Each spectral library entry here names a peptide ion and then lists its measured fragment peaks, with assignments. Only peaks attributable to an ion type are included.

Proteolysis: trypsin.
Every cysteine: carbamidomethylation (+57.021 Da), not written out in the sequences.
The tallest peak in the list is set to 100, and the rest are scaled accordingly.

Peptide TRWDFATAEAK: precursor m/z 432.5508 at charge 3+
120.08 | 100 (Imm-F) / 559.26 | 82 (b4) / 519.28 | 34 (y5) / 706.33 | 32 (b5) / 218.15 | 28 (y2) / 129.10 | 25 (y1-H2O) /
418.23 | 15 (y4) / 147.11 | 15 (y1) / 590.31 | 12 (y6) / 329.18 | 12 (y3-H2O) / 173.09 | 11 (int. AT) / 572.30 | 10 (y6-H2O) /
241.13 | 10 (b2-NH3) / 130.09 | 9 (y1-NH3) / 777.37 | 9 (b6) / 145.10 | 8 (int. AT-CO) / 200.14 | 8 (y2-H2O) / 302.13 | 8 (int. TAE) /
347.19 | 7 (y3) / 159.09 | 7 (Imm-W) / 258.16 | 7 (b2) / 102.06 | 6 (Imm-E) / 201.12 | 5 (y2-NH3) / 201.09 | 5 (int. AE) /
155.08 | 4 (int. AT-H2O) / 678.33 | 4 (a5) / 749.37 | 4 (a6) / 373.17 | 4 (int. ATAE) / 286.65 | 3 (y6-H2O++)
Chance of being right: 0.99

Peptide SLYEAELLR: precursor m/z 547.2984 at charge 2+
173.13 | 100 (a2) / 893.47 | 80 (y7) / 136.08 | 64 (Imm-Y) / 601.36 | 57 (y5) / 730.41 | 49 (y6) / 201.12 | 24 (b2) /
175.12 | 18 (y1) / 265.12 | 17 (int. YE-CO) / 293.11 | 13 (int. YE) / 530.33 | 12 (y4) / 401.29 | 11 (y3) / 712.40 | 6 (y6-H2O) /
288.20 | 5 (y2) / 271.18 | 3 (y2-NH3) / 249.16 | 3 (int. LY-CO) / 364.18 | 3 (b3) / 314.17 | 3 (int. AEL) / 364.15 | 3 (int. YEA) /
201.09 | 2 (int. EA) / 158.09 | 2 (y1-NH3) / 384.26 | 2 (y3-NH3) / 330.13 | 2 (int. EAE) / 876.44 | 2 (y7-NH3) / 173.09 | 2 (int. EA-CO) /
493.19 | 2 (int. YEAE) / 277.15 | 2 (int. LY) / 199.18 | 2 (int. LL-CO) / 102.05 | 2 (Imm-E) / 346.18 | 1 (b3-H2O) / 227.17 | 1 (int. LL) /
243.13 | 1 (int. EL)
Chance of being right: 0.99

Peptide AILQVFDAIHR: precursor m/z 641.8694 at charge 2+
857.46 | 100 (y7) / 758.39 | 99 (y6) / 157.13 | 73 (a2) / 185.13 | 73 (b2) / 242.15 | 57 (int. LQ) / 985.52 | 50 (y8) /
175.12 | 48 (y1) / 496.30 | 42 (y4) / 1098.60 | 33 (y9) / 120.08 | 33 (Imm-F) / 611.32 | 32 (y5) / 968.49 | 22 (y8-NH3) /
298.21 | 18 (b3) / 484.75 | 17 (y8-NH3++) / 312.18 | 16 (y2) / 484.26 | 15 (y8-H2O++) / 110.07 | 14 (Imm-H) / 426.27 | 12 (b4) /
101.07 | 10 (Imm-Q) / 425.26 | 10 (y3) / 341.22 | 9 (int. LQV) / 228.13 | 8 (int. QV) / 549.80 | 8 (y9++) / 967.51 | 7 (y8-H2O) /
200.14 | 7 (int. QV-CO) / 493.26 | 6 (y8++) / 300.15 | 6 (int. DAI)
Chance of being right: 0.99

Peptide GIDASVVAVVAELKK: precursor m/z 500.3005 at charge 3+
143.12 | 100 (a2) / 857.54 | 28 (y8) / 956.61 | 26 (y9) / 256.09 | 23 (int. DAS-H2O) / 171.11 | 20 (b2) / 274.10 | 17 (int. DAS) /
687.44 | 15 (y6) / 786.51 | 14 (y7) / 588.37 | 12 (y5) / 187.07 | 10 (int. DA) / 129.10 | 8 (y1-H2O) / 159.08 | 8 (int. AS) /
286.14 | 6 (b3) / 275.21 | 6 (y2) / 373.17 | 5 (int. DASV) / 388.29 | 5 (y3) / 187.11 | 5 (int. SV) / 159.11 | 5 (int. SV-CO) /
270.18 | 5 (int. VVA) / 314.17 | 5 (int. AEL) / 517.33 | 4 (y4) / 543.28 | 4 (b6) / 242.18 | 4 (int. LK) / 413.24 | 3 (int. VAEL) /
300.15 | 3 (int. IDA) / 357.21 | 3 (int. ASVV)
Chance of being right: 0.95